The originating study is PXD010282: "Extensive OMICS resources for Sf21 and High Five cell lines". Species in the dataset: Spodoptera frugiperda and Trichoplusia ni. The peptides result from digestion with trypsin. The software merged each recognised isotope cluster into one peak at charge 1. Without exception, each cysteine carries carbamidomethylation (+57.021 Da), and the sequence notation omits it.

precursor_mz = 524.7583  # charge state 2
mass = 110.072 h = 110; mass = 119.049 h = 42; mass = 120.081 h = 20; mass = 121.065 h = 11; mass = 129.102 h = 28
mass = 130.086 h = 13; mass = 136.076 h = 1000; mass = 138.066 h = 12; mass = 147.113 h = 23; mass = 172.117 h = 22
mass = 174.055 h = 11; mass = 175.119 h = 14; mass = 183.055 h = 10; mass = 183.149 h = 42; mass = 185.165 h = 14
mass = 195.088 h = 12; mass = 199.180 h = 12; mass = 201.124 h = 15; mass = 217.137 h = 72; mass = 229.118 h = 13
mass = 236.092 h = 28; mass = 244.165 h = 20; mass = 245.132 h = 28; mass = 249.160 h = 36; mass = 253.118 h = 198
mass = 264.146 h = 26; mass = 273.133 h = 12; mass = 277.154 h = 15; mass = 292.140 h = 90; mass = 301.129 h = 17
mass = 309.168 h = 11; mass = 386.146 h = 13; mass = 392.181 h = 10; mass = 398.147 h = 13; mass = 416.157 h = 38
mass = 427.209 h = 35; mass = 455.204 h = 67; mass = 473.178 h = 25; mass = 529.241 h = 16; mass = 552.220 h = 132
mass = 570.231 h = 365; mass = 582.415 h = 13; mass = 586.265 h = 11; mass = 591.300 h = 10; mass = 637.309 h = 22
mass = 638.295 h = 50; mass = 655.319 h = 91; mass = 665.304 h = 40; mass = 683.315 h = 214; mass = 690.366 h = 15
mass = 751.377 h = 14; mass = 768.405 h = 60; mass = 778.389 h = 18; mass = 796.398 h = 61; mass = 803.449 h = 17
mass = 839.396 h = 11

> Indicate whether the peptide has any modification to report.
No, there is none to report.

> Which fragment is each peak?
Y immonium	136.076
b5	570.231
b6	683.315
y2	253.118
b5-H2O	552.220
H immonium	110.072
a6	655.319
b3	292.140
b4	455.204
b7	796.398
a7	768.405
b6-H2O	665.304
int(HYD)	416.157
int(LY-CO)	249.160
a4	427.209
a3	264.146
int(GHYD)	473.178
b7-H2O	778.389
int(HY)	301.129
int(HYDI)	529.241
int(DI-CO)	201.124
int(LY)	277.154
int(DI)	229.118
int(HY-CO)	273.133
int(GH)	195.088
int(YDI)	392.181

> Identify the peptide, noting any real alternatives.
PGHYDILYA
Estimated confidence: secure, 98%

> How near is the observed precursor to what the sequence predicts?
Theory gives m/z 524.7585; the error is then -0.5 ppm.

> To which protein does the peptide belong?
Ubiquitin thioesterase (LOC118265540, A0A9R0EHR7, Spodoptera frugiperda), residues 270 to 278 (shared; other genes: 1).

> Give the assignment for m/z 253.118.
The ion at m/z 253.118 is y2, corresponding to the last 2 residues (YA), charge 1+.

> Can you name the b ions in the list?
b3, b4, b5, b6 and b7.